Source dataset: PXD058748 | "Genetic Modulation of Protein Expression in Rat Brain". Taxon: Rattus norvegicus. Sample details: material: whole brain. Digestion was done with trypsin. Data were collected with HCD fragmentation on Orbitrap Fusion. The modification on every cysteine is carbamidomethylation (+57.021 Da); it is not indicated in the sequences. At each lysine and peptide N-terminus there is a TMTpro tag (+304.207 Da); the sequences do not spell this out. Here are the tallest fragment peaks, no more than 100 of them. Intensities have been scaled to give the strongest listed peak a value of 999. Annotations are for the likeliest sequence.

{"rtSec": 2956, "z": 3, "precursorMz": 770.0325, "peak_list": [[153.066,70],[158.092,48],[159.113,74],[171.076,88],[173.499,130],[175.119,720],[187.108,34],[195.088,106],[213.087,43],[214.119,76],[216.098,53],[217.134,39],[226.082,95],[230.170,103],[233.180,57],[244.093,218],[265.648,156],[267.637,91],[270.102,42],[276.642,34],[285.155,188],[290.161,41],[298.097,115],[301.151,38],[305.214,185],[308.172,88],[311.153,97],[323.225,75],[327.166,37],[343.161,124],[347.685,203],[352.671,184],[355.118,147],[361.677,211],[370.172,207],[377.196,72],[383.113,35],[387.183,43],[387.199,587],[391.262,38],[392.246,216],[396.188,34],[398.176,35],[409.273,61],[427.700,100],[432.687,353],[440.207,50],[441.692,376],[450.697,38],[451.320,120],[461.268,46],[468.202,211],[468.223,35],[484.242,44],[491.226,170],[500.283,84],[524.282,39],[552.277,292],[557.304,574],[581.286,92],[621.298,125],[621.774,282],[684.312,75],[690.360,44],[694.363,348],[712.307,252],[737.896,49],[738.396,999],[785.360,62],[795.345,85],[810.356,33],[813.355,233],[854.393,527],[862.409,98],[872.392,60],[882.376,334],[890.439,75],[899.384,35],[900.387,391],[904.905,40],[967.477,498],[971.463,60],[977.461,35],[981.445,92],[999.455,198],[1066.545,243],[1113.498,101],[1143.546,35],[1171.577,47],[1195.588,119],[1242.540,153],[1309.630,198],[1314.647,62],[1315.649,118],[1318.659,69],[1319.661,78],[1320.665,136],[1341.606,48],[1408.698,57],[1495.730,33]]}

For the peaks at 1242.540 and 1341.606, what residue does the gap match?
A residue mass of 99.068, that of valine (V), matches the observed gap of 99.066.

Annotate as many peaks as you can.
m/z 158.09: y1-NH3
m/z 159.11: int SV-CO
m/z 175.12: y1
m/z 187.11: int SV
m/z 195.09: int HG
m/z 213.09: int PD
m/z 214.12: int VN
m/z 216.10: int NE-CO
m/z 226.08: int NE-H2O
m/z 244.09: int NE
m/z 270.10: int CH-CO
m/z 298.10: int CH
m/z 301.15: int SVN
m/z 305.21: tag ion
m/z 308.17: int HGI
m/z 343.16: int VNE
m/z 347.69: y6++
m/z 355.12: int CHG
m/z 370.17: y3-NH3
m/z 387.20: y3
m/z 392.25: b1
m/z 427.70: y7++
m/z 468.20: int ICHG
m/z 484.24: y8++
m/z 500.28: y4
m/z 524.28: a2
m/z 552.28: b2
m/z 557.30: y5
m/z 684.31: a3
m/z 694.36: y6
m/z 712.31: b3
m/z 785.36: a4
m/z 795.35: b4-H2O
m/z 813.36: b4
m/z 854.39: y7
m/z 872.39: a5
m/z 882.38: b5-H2O
m/z 900.39: b5
m/z 904.91: b13++
m/z 967.48: y8
m/z 971.46: a6
m/z 981.45: b6-H2O
m/z 999.46: b6
m/z 1066.55: y9
m/z 1113.50: b7
m/z 1195.59: y10
m/z 1242.54: b8
m/z 1309.63: y11
m/z 1341.61: b9
m/z 1408.70: y12
m/z 1495.73: y13

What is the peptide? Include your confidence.
SCCTSVNEVICHGIPDR, 99%

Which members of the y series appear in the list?
y1, y3, y4, y5, y6, y7, y8, y9, y10, y11, y12 and y13.